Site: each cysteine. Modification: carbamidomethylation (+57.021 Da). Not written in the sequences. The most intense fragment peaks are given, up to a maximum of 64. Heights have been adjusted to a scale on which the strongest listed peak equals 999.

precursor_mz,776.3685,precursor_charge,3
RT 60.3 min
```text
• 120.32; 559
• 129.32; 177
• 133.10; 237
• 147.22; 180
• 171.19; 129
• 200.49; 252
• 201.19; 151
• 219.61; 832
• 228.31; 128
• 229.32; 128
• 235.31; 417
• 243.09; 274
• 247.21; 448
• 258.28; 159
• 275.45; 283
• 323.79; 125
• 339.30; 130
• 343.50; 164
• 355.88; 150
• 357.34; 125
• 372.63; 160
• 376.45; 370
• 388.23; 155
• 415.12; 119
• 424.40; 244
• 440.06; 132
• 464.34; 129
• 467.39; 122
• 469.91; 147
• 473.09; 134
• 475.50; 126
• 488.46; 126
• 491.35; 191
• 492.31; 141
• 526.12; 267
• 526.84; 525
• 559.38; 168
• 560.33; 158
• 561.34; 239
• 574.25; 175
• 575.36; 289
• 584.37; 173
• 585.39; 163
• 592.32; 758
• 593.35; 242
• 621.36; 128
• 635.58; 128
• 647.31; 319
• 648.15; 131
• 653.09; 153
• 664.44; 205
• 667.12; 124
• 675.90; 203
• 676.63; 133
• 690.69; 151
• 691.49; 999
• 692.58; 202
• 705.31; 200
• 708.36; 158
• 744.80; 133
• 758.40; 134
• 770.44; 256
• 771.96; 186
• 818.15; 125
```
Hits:
1) HPSAVTACN(deam)LDLENLVTDSNR (0.75)
2) HPSAVTACNLDLEN(deam)LVTDSNR (0.15)
Localization is not certain.
Protein match: Coatomer subunit gamma-1 (Copg1, Q9QZE5)
Labelled peaks, assuming the first:
376.45 → y3 +SNR
491.35 → y4 +D
592.32 → y5 +T
691.49 → y6 +V
235.31 → b2 +HP
664.44 → b7
526.84 → b10^2+ +CN(deam)L
584.37 → b11^2+ +D
692.58 → y6 iso1

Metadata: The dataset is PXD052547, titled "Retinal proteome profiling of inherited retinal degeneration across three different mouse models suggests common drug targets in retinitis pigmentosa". Origin (species): Mus musculus. Sample details: material: retina; genotype: RhoP23H/WT heterozygous; health: retinitis pigmentosa model (autosomal dominant). The protease here was trypsin. The instrument was Orbitrap Fusion Lumos, and the fragmentation method was HCD. Fragment m/z values are accurate only to about 0.5.